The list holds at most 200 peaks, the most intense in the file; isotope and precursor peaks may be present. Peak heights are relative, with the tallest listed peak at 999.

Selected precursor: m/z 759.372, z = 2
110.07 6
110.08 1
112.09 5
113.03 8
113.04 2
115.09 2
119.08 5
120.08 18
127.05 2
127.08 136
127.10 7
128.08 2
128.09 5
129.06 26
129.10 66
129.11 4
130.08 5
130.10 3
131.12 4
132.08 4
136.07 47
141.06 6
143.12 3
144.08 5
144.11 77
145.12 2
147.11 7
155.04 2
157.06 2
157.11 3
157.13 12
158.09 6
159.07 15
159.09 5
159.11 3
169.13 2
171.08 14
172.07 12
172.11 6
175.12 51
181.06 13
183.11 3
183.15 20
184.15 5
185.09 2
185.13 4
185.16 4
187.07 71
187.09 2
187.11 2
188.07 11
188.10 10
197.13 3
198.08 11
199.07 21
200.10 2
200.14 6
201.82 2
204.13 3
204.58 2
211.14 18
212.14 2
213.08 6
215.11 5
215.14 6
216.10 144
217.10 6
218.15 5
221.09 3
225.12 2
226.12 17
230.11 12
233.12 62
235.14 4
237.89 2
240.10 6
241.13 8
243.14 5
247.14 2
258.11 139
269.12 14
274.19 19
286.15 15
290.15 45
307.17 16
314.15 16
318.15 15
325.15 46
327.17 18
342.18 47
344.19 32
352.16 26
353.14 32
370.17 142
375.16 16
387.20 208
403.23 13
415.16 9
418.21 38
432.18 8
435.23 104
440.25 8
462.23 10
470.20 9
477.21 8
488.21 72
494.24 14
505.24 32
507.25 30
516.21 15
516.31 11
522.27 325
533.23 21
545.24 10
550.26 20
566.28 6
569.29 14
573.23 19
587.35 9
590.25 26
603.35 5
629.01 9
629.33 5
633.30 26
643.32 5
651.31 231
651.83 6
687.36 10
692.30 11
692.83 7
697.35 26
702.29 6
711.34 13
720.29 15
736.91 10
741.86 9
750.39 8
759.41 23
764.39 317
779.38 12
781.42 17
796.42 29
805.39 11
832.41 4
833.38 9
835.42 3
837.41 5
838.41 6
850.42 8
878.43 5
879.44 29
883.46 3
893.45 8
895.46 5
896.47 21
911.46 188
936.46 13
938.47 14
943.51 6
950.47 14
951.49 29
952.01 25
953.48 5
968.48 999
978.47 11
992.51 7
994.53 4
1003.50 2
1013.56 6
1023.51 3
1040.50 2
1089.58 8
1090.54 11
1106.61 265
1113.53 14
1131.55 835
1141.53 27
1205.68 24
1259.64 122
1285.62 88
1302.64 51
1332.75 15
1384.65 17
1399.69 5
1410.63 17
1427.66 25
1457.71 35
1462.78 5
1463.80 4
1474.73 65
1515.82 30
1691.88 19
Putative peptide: TNK(+43.01)YGFLESPYR
Confidence in the match: 90%
Calculated monoisotopic mass: 1516.7310 Da
Share of listed intensity explained: 60%
Source protein: DNA-directed RNA polymerase subunit beta (rpoB, Q51561)
Protein positions: 586-597
Organism: Pseudomonas aeruginosa
Precursor neutral mass: 1516.729 Da
Ion assignments: imm R-17 112.09 | imm F 120.08 | imm Y 136.07 | y1-18 157.11 | y1-17 158.09 | y1 175.12 | int SP 185.09 | a2 188.10 | b2-18 198.08 | b2-17 199.07 | b2 216.10 | b2 isotope 217.10 | int NK(+43.01) 286.15 | b3-17 370.17 | b3 387.20 | y3-17 418.21 | y3 435.23 | y4-17 505.24 | y4 522.27 | b4-17 533.23 | b4 550.26 | y9^2+ 566.28 | b5-17 590.25 | y5-18 633.30 | y5 651.31 | y10^2+ 651.83 | y6 764.39 | y7-18 893.45 | y7 911.46 | y8-18 950.47 | y8 968.48 | b8-18 978.47 | y9-18 1113.53 | y9 1131.55 | y10-17 1285.62 | y10 1302.64

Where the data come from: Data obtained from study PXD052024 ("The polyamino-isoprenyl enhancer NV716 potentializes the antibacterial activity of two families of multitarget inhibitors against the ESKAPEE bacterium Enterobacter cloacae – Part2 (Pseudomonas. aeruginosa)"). The material is from Pseudomonas aeruginosa BWHPSA046. Sample details: strain: PAO1; material: total cell lysate; extract: streptavidin enrichment of desthiobiotin-clicked proteins. Cleavage enzyme: trypsin. The instrument was Q Exactive Plus. Where isotope peaks gave a fragment's charge, it was converted to its singly charged m/z.